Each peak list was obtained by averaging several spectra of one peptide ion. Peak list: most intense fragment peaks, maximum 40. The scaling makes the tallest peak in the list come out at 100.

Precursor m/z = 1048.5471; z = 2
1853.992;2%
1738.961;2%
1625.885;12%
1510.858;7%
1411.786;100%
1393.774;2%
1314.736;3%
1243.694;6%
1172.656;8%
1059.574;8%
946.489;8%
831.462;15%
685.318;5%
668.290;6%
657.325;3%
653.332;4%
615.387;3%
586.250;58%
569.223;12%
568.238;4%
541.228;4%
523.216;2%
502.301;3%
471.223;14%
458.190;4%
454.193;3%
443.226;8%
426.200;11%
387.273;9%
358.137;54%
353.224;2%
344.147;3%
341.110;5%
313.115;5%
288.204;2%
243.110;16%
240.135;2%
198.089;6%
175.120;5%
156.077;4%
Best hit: (+57.02)-ANDIDVPAALIDSEIDVLR [very strong]
PTMs: carbamidomethylation on the N-terminus | Theoretical neutral mass: 2095.0797 Da | Explained intensity: 92% | Cleavages seen: 16 of 18 | Protein match: Trigger factor (tig, P0A850) | Protein positions: 297-315 | Taxon: Escherichia coli | Order not fixed by the main ion series: A1-N2, S13-E14
Interpreted peaks: 1411.786: y13 | 586.250: b5 | 358.137: b3 | 243.110: b2 | 831.462: y7 | 471.223: b4 | 1625.885: y15 | 569.223: b5-NH3 | 387.273: y3 | 1059.574: y9 | 946.489: y8 | 443.226: a4 | 1172.656: y10 | 1510.858: y14 | 1243.694: y11 | 668.290: b6-NH3 | 685.318: b6 | 175.120: y1 | 341.110: b3-NH3 | 568.238: b5-H2O | 458.190: internal-NDID | 1314.736: y12 | 615.387: y5 | 502.301: y4 | 454.193: b4-NH3 | 657.325: a6 | 344.147: internal-DID | 240.135: internal-PAA | 1393.774: y13-H2O | 1738.961: y16 | 288.204: y2 | 353.224: internal-PAAL | 1853.992: y17

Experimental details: The sample was obtained from Escherichia coli. Precursor fragmentation: HCD.